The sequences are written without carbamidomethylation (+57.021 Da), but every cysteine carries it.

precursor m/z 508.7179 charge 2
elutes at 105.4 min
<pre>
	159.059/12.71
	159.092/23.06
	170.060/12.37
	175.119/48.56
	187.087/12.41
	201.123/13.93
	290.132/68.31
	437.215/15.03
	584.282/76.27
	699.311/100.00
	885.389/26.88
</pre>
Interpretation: MWDFFDR [high]
PTMs: none | Intensity explained: 87% | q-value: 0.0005
Annotation: y1 at 175.119, y3 at 437.215, y4 at 584.282, y5 at 699.311, y6 at 885.389, a2 at 290.132, imm(W) at 159.092

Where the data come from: Protein digestion was performed with trypsin. MS/MS acquired on Q Exactive.